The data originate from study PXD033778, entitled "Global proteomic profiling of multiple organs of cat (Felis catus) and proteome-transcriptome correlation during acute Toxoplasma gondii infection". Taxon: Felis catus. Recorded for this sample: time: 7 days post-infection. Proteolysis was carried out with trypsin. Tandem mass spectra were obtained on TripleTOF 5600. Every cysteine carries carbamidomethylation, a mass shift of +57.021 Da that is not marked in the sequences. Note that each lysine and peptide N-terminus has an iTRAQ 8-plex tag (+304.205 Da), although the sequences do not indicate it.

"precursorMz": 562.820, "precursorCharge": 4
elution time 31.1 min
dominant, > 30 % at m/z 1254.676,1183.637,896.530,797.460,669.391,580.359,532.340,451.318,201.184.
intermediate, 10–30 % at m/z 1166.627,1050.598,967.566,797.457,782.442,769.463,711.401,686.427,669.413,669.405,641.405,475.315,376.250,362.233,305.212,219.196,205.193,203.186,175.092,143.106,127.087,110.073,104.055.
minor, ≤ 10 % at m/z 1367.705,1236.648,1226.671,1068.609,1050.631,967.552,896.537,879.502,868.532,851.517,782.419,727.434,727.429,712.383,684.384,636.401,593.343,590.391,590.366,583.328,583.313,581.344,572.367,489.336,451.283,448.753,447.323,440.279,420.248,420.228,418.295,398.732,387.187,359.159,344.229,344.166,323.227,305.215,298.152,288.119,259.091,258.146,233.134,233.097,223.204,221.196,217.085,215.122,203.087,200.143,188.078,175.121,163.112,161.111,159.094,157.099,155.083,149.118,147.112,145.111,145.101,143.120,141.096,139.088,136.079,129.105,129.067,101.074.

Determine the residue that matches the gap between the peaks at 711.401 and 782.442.
With a residue mass of 71.037, alanine (A) matches the gap of 71.041.

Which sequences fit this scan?
  GLGHQVATDALVAMEK - high

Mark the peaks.
104.055 (imm M), 110.073 (imm H), 203.087 (int(AM)), 288.119 (int(ATD)), 305.212 (whole tag), 359.159 (int(ATDA)), 362.233 (b1), 387.187 (int(VATD)), 447.323 (a2), 451.318 (y1), 475.315 (b2), 532.340 (b3), 580.359 (y2), 583.313 (b9-18^2), 641.405 (a4), 669.405 (b4), 684.384 (b11^2), 711.401 (y3), 769.463 (a5), 782.442 (y4), 797.457 (b5), 868.532 (a6), 879.502 (b6-17), 896.530 (b6), 967.566 (b7), 1050.598 (b8-18), 1068.609 (b8), 1183.637 (b9), 1254.676 (b10)

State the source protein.
RNA-splicing ligase RtcB homolog (RTCB, A0ABI7ZBM5), residues 264 to 279.

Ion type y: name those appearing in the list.
y1, y2, y3 and y4.

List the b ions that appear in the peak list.
b1, b2, b3, b4, b5, b6, b7, b8, b9, b10 and b11.

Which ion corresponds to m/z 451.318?
mz=451.318; ion=y1; description=the last residue (K), charge 1+